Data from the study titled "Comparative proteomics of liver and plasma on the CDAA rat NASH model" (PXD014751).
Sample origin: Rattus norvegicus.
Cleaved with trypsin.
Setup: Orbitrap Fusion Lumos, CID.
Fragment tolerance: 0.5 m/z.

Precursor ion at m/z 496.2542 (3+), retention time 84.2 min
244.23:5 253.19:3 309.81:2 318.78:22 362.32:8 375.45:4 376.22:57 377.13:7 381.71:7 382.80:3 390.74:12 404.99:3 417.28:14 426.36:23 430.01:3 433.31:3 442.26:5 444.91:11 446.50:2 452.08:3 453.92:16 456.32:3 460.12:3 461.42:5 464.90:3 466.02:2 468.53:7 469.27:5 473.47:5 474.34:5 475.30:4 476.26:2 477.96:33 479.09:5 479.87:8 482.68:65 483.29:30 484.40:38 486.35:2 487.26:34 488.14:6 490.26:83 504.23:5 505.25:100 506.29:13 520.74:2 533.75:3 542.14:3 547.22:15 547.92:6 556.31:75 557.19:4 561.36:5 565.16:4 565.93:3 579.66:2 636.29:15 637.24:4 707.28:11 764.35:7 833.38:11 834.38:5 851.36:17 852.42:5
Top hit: DNHVVAAGSMEK[+229.1629] (prob. 99%)
Chemical formula: C59[13C]4H104N17[15N]O21S; Calculated monoisotopic mass: 1485.7449 Da; Precursor mass error: -2.8 ppm; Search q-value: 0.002; Protein: Nicotinate-nucleotide pyrophosphorylase [carboxylating] (Qprt, Q5I0M2); Residues: 172-183; Measured neutral mass: 1485.741 Da
Labelled peaks: 318.78 -> b6++ or y3++; 362.32 -> y4++; 376.22 -> y1; 377.13 -> y1 isotope; 390.74 -> y5++; 417.28 -> b9-H2O++ or y6-H2O++; 426.36 -> y6++ or b9++; 482.68 -> b10-H2O++; 487.26 -> y2-H2O; 488.14 -> y2-H2O isotope; 490.26 -> precursor-H2O+++; 505.25 -> y2; 506.29 -> y2 isotope; 547.22 -> b5-H2O or b11-H2O++; 556.31 -> b11++; 565.16 -> b5; 636.29 -> y3 or b6; 707.28 -> b7; 764.35 -> b8; 833.38 -> b9-H2O or y6-H2O; 851.36 -> y6 or b9